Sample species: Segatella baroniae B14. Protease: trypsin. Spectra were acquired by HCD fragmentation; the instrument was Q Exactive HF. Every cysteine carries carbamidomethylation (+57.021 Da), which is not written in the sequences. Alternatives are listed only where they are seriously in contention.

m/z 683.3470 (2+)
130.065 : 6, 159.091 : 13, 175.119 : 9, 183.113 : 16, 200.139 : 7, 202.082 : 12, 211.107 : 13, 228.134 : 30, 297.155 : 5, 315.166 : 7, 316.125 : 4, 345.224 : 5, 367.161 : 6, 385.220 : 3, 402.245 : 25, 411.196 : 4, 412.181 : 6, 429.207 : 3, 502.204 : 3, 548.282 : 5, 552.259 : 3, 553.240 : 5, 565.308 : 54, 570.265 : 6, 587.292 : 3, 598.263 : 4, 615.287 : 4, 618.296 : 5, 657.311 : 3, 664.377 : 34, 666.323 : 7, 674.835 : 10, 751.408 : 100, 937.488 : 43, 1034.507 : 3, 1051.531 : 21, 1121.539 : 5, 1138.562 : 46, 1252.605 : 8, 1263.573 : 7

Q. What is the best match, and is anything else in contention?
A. LNSNWSVYGGLR
ID confidence: high

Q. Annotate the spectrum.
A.
159.091,immonium W
175.119,y1
200.139,a2
202.082,int(NS)
211.107,b2-NH3
228.134,b2
297.155,b3-H2O
315.166,b3
316.125,int(NSN)
345.224,y3
385.220,y4-NH3
402.245,y4
411.196,b4-H2O
412.181,b4-NH3
429.207,b4
502.204,int(NSNW)
548.282,y5-NH3
565.308,y5
587.292,a5
598.263,b5-NH3
615.287,b5
618.296,y11-NH3 2+
664.377,y6
674.835,prec-NH3 2+
751.408,y7
937.488,y8
1034.507,y9-NH3
1051.531,y9
1121.539,y10-NH3
1138.562,y10
1252.605,y11